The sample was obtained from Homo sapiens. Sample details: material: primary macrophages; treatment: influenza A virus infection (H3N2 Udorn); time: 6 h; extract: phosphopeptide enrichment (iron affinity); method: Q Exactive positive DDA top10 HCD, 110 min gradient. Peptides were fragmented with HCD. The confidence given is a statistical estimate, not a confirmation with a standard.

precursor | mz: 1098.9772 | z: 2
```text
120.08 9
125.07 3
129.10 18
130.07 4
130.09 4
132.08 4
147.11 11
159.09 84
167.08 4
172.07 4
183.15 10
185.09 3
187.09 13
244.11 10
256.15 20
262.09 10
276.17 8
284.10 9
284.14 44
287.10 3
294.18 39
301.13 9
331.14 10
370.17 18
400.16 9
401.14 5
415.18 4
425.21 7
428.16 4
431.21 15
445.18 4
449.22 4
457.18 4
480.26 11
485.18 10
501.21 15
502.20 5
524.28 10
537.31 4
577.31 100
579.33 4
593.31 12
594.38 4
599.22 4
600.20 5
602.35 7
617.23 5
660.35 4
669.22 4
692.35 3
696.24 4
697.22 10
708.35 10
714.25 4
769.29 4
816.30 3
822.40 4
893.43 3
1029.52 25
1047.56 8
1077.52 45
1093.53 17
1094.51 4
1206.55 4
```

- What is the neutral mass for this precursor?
  The calculation (m/z − 1.00728) × 2 returns 2195.940 Da.

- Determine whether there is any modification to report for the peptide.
  Yep: oxidation on M8.

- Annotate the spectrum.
  y1 +K at 147.11; y2 +F at 294.18; y3 +W at 480.26; y4 +P at 577.31; y5 +M at 708.35; y6 +N at 822.40; y7 +A at 893.43; y9 +PS at 1077.52; y10 +E at 1206.55; b3 +SGW at 331.14; b4 +N at 445.18; b5 +G at 502.20; b6 +D at 617.23; y1-H2O at 129.10; y1-NH3 at 130.09; y2-H2O at 276.17; b4-NH3 at 428.16; b5-NH3 at 485.18; b6-H2O at 599.22; b6-NH3 at 600.20; b7-NH3 at 714.25; int PS-H2O at 167.08; int NG at 172.07; int PS at 185.09; int GW at 244.11; int PW-CO at 256.15; int NM(+15.99) at 262.09; int PW at 284.14; int NGD at 287.10; int WN at 301.13; int PSAN at 370.17; int NGDN at 401.14; int MPW at 415.18; int PWF at 431.21; int PSANM at 501.21; imm(F) at 120.08; imm(W) at 159.09

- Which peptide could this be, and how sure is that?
  SGWNGDNM(+15.99)LEPSANMPWFK (99%)